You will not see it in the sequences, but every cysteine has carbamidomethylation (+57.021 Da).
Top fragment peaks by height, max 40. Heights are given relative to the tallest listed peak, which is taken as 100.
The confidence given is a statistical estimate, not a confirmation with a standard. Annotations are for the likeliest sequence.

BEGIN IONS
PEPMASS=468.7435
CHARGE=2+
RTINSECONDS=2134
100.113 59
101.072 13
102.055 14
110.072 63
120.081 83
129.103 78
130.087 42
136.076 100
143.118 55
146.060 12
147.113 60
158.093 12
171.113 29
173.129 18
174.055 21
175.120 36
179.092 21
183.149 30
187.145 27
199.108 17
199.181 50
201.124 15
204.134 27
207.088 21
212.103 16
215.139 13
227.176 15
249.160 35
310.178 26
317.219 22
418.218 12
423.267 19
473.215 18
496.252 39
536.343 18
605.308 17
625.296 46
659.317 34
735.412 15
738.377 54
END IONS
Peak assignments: 175.120 [y1 +R], 496.252 [y4 +SFS], 625.296 [y5 +E], 738.377 [y6 +L], 418.218 [y7²⁺ +P], 199.108 [b2 +TP], 158.093 [y1-NH3], 171.113 [a2], 102.055 [imm(E)], 120.081 [imm(F)]
Matches:
- TPLESFSR 99%
Mods: none
Calculated mass: 935.4712 Da
Precursor mass error: +1.3 ppm
Cleavages seen: 5 of 7
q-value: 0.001
Precursor neutral mass: 935.472 Da

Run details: For digestion, trypsin was used. The instrument in this experiment was Q Exactive HF; ions were fragmented by HCD.